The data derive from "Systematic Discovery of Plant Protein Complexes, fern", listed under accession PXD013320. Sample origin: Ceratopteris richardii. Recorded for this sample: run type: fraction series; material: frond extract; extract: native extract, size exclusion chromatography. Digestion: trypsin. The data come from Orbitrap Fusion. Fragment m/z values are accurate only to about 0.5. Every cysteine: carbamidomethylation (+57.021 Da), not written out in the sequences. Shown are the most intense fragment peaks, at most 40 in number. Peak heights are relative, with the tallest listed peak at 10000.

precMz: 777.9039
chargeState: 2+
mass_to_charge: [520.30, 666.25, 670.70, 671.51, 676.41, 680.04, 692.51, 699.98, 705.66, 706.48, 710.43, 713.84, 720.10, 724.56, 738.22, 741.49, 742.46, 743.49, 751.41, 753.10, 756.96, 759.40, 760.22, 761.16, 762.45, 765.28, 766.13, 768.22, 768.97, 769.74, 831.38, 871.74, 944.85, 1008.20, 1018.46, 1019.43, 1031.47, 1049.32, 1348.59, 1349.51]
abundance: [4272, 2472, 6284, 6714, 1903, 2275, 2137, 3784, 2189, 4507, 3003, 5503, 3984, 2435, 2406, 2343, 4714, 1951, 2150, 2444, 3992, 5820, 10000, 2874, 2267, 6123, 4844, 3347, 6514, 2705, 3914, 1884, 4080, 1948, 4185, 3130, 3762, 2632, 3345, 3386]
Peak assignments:
666.25 y12++
724.56 b7
768.97 parent-H2O++
831.38 y7
1031.47 y9
ID: [Gln->pyro-Glu]-QLEGLTVQQALDEK - 60% or other - 40%